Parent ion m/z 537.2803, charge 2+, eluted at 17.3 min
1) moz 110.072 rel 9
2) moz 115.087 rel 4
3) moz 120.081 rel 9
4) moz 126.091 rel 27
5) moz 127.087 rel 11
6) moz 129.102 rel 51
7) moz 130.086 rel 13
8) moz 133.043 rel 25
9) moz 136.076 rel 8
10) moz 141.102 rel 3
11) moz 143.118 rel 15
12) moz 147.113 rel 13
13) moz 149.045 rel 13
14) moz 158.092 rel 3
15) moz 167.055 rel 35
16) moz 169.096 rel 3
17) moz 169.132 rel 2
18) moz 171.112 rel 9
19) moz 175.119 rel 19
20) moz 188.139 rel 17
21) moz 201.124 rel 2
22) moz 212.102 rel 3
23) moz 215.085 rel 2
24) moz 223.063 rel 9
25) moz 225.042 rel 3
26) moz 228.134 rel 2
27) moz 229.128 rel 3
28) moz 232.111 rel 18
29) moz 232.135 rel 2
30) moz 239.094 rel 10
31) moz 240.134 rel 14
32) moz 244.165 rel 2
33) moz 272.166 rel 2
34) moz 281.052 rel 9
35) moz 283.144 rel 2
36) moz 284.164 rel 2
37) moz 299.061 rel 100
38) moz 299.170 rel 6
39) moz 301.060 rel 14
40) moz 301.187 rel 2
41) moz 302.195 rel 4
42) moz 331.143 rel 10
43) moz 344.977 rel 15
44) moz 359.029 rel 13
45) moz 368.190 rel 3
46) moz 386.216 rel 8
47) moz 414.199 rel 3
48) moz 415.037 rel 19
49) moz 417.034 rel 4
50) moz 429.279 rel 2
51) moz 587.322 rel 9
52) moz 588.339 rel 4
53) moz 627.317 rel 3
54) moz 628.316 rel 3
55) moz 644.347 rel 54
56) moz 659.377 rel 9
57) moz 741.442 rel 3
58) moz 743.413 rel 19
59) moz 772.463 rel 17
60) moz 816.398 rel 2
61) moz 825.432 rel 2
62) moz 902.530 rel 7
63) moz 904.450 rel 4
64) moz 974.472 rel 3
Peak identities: 175.119 = y1 +R, 587.322 = y6, 644.347 = y7 +G, 743.413 = y8 +V, 974.472 = y10 +AC(cam), 171.112 = b2 +VA, 331.143 = b3 +C(cam), 158.092 = y1-NH3, 627.317 = y7-NH3, 143.118 = a2, 299.170 = int GQL, 133.043 = imm(C(cam))
Candidate: VAC(cam)VGGGQLGR
Certainty: 99%
Also possible: none close
Elemental formula: C43H76N16O14S
Precursor mass error: +1.2 ppm
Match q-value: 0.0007
Source protein: phosphoribosylaminoimidazole carboxylase (PHATRDRAFT_56626, B7FS21)
Residues: 25-35
Taxon: Phaeodactylum tricornutum
Observed mass: 1072.546 Da
Order not fixed by the main ion series: G6-G10

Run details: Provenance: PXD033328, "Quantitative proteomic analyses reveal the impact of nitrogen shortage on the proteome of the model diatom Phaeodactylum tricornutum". Material from Phaeodactylum tricornutum was analysed. Experimental condition: strain: Pt1 CCMP2561; material: cells; time: 7 days. Enzyme: trypsin. MS2 spectra: HCD, acquired on Q Exactive HF.